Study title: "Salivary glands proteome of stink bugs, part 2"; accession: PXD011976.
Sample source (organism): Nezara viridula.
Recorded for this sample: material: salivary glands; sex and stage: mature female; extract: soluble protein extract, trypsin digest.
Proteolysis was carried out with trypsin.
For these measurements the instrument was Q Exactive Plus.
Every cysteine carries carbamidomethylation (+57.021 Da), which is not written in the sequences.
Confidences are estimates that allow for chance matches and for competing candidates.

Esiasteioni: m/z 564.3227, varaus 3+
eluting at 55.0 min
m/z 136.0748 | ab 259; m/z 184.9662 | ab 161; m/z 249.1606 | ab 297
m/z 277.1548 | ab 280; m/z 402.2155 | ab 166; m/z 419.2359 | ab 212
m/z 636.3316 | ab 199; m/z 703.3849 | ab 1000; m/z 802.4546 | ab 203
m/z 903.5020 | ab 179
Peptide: LYLSPLTTVGNLPFR
Confidence in the match: 0.90
Could also be: none close
Modified residues: none; Chemical formula: C80H127N19O21; Monoisotopic mass: 1689.9454 Da; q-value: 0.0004; Protein match: tRNA-dihydrouridine(47) synthase [NAD(P)(+)] (NEZAVI_LOCUS5123, A0A9P0E9H5); Location: 217-231; Species: Nezara viridula; Neutral mass: 1689.946 Da; Order not shown by the fragments: L1-Y2, L3-T7, G10-L12, P13-R15
Fragment annotation: y3 (419.2359) | y6 (703.3849) | y7 (802.4546) | y8 (903.5020) | b2 (277.1548) | y3-17 (402.2155) | a2 (249.1606) | imm(Y) (136.0748)